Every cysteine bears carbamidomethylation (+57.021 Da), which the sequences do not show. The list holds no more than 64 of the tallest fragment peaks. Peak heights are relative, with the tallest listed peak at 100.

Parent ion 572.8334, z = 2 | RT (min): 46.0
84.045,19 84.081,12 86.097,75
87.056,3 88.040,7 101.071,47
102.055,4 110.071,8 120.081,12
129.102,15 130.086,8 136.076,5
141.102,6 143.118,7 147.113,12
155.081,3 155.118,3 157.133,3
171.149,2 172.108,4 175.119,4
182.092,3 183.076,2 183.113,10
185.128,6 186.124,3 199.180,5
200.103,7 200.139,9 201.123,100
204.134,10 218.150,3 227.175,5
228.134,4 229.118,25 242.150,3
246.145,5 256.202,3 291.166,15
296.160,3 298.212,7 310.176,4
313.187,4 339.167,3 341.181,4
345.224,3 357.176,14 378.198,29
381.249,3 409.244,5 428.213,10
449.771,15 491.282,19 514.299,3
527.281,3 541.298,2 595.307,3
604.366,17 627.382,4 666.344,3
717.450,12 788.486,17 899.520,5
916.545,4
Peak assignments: 84.045 (imm Q-NH3), 84.081 (imm K-NH3), 86.097 (imm L/I), 88.040 (a1), 101.071 (imm Q), 129.102 (y1-H2O), 130.086 (y1-NH3), 147.113 (y1), 157.133 (AL-CO internal), 172.108 (QA-CO internal), 185.128 (AL internal), 186.124 (y2-H2O), 199.180 (LL-CO internal), 200.103 (QA internal), 201.123 (a2), 204.134 (y2), 227.175 (LL internal), 229.118 (b2), 242.150 (LQ internal), 246.145 (y5++), 291.166 (y3), 298.212 (ALL internal), 313.187 (LQA internal), 339.167 (b3-H2O), 357.176 (b3), 378.198 (y4), 428.213 (b4), 449.771 (y9-H2O++), 491.282 (y5), 541.298 (b5), 604.366 (y6), 717.450 (y7), 788.486 (y8), 899.520 (y9-NH3), 916.545 (y9)
Candidates, best first: {"DLQALLLSSGK": 0.99}
Modified residues: none
Formula: C50H89N13O17
Monoisotopic mass: 1143.6499 Da
Explained intensity: 81%
Backbone bonds with an ion: 9 of 10
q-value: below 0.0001
Source protein: Fatty acid oxidation complex subunit alpha (fadB, B6EGU2)

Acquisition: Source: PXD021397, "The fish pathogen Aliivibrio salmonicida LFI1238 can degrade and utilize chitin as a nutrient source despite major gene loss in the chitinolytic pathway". The sample comes from Aliivibrio salmonicida LFI1238. Sample conditions: strain: LFI1238; medium: minimal medium with 1% beta-chitin as sole carbon source; time: mid-exponential phase. Protease: trypsin. Instrument: Q Exactive (fragmentation by HCD).